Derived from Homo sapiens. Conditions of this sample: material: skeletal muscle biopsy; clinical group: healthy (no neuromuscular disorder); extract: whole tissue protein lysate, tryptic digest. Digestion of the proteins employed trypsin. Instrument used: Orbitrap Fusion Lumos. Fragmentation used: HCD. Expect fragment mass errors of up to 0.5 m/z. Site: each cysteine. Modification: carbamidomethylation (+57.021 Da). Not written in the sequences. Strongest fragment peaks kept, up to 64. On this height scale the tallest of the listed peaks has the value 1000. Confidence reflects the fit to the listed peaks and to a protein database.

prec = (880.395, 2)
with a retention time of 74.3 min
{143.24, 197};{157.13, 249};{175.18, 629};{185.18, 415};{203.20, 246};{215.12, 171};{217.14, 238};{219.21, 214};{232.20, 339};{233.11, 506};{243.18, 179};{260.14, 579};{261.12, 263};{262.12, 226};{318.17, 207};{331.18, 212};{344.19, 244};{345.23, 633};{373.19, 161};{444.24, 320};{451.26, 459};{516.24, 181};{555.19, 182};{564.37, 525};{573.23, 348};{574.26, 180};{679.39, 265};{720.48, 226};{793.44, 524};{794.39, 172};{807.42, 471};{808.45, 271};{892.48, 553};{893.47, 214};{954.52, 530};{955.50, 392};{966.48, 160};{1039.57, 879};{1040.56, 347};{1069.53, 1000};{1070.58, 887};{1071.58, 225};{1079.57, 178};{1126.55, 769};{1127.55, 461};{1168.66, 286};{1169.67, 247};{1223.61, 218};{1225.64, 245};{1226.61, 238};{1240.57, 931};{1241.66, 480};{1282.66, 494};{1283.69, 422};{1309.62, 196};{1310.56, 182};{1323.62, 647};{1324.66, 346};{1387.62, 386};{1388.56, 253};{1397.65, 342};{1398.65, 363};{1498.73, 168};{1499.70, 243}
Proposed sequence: EMTDGGVDFSFEVIGR selected as M+1
Probability correct: 0.45
Runners-up: anything else (0.55)
Precursor neutral mass: 1758.775 Da (M+1 peak)
What each peak is: 157.13 = y1-H2O, 175.18 = y1, 215.12 = y2-NH3, 232.20 = y2, 233.11 = a2, 243.18 = b2-H2O, 261.12 = b2, 344.19 = b3-H2O, 345.23 = y3, 444.24 = y4, 516.24 = b5-H2O, 573.23 = b6-H2O or y5, 720.48 = y6, 807.42 = y7, 808.45 = y7 isotope, 954.52 = y8, 955.50 = y8 isotope, 1069.53 = y9, 1168.66 = y10, 1169.67 = y10 isotope, 1225.64 = y11, 1226.61 = y11 isotope, 1282.66 = y12, 1283.69 = y12 isotope, 1397.65 = y13, 1398.65 = y13 isotope, 1498.73 = y14, 1499.70 = a14